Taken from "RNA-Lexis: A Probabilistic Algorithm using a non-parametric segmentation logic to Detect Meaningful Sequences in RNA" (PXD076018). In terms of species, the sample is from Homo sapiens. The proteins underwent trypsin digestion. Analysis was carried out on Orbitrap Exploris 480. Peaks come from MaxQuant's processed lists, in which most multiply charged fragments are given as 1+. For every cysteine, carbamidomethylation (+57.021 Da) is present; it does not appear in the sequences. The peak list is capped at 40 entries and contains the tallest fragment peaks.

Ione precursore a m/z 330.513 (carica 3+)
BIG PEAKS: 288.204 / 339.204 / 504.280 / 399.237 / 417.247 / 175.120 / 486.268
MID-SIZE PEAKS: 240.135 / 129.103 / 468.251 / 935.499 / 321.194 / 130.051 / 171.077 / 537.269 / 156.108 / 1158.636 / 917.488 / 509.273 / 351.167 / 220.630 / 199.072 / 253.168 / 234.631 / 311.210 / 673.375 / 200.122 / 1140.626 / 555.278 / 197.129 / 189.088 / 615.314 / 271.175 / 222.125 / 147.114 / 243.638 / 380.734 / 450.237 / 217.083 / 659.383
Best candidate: EKVESELR [99%]
Modifications: none; Protein: 14-3-3 protein theta (YWHAQ, P27348); Neutral mass: 988.517 Da; Residues whose order the peaks leave open: E1-E4
Peaks accounted for:
288.204 → y2
339.204 → b3-H2O
504.280 → y4
399.237 → y3-H2O
417.247 → y3
175.120 → y1
486.268 → y4-H2O
240.135 → b2-H2O
468.251 → b4-H2O
199.072 → int. ES-H2O
200.122 → y3-H2O++
555.278 → b5-H2O
189.088 → int. ES-CO
615.314 → y5-H2O
271.175 → y2-NH3
243.638 → y4-H2O++
217.083 → int. ES